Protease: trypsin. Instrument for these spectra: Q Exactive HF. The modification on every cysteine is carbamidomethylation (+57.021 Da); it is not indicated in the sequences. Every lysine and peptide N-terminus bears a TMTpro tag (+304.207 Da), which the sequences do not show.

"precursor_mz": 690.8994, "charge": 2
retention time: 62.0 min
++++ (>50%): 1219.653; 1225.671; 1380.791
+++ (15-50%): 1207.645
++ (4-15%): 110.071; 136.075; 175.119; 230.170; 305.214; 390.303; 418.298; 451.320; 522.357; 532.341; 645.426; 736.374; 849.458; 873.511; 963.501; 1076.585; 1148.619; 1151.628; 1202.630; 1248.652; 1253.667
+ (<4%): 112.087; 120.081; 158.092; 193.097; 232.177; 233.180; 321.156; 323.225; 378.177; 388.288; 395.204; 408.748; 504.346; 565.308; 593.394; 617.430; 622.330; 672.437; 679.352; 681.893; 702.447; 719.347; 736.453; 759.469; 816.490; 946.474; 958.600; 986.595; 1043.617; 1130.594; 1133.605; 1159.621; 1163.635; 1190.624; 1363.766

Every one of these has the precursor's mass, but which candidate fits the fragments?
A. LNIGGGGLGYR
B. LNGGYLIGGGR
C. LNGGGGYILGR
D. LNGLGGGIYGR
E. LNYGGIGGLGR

Answer: A

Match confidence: firm
Assignments: 112.087 -> R-NH3 immonium; 136.075 -> Y immonium; 158.092 -> y1-NH3; 175.119 -> y1; 305.214 -> whole tag; 321.156 -> y2-NH3; 378.177 -> y3-NH3; 390.303 -> a1; 395.204 -> y3; 418.298 -> b1; 504.346 -> a2; 532.341 -> b2; 565.308 -> y5; 617.430 -> a3; 622.330 -> y6; 645.426 -> b3; 679.352 -> y7; 681.893 -> precursor-H2O(2+); 702.447 -> b4; 719.347 -> y8-NH3; 736.374 -> y8; 759.469 -> b5; 816.490 -> b6; 849.458 -> y9; 873.511 -> b7; 946.474 -> y10-NH3; 958.600 -> a8; 963.501 -> y10; 986.595 -> b8; 1043.617 -> b9; 1380.791 -> precursor